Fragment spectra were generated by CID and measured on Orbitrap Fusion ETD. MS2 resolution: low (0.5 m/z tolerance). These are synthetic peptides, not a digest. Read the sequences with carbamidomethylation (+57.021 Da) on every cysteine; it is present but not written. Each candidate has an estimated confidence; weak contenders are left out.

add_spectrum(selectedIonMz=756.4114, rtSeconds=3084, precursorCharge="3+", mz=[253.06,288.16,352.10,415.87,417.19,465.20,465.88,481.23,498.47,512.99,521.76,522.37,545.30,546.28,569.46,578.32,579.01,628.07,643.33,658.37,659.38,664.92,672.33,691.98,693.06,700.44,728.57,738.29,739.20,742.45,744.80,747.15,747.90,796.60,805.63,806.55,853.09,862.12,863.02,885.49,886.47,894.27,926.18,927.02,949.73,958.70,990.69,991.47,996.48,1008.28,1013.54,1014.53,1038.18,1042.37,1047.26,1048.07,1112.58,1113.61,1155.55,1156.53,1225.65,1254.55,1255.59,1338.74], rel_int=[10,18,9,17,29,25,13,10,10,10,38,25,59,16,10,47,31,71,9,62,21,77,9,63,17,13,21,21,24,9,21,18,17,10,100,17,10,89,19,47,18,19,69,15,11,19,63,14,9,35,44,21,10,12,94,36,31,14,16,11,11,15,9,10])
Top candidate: DHVEPDHVLIVQQVLQELR (confidence 0.99)
Elemental formula: C100H163N29O31
Calculated monoisotopic mass: 2266.2070 Da
Bond coverage: 14 of 18
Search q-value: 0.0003
Assigned peaks: 253.06 [b2] | 288.16 [y2] | 352.10 [b3] | 415.87 [b7++] | 417.19 [y3] | 465.20 [b8++] | 481.23 [b4] | 521.76 [b9++] | 545.30 [y4] | 546.28 [y4 isotope] | 578.32 [b10++ or b5] | 628.07 [b11++] | 658.37 [y5] | 659.38 [y5 isotope] | 691.98 [b12++] | 796.60 [b14-H2O++] | 805.63 [b14++] | 853.09 [b15-H2O++] | 862.12 [b15++] | 885.49 [y7] | 886.47 [y7 isotope] | 894.27 [y15++] | 926.18 [b16++] | 958.70 [y16++] | 990.69 [b17++] | 996.48 [y8-NH3] | 1008.28 [y17++] | 1013.54 [y8] | 1014.53 [y8 isotope] | 1038.18 [b18-H2O++] | 1042.37 [b9] | 1047.26 [b18++] | 1112.58 [y9] | 1113.61 [y9 isotope] | 1155.55 [b10] | 1156.53 [b10 isotope] | 1225.65 [y10] | 1254.55 [b11] | 1255.59 [b11 isotope] | 1338.74 [y11]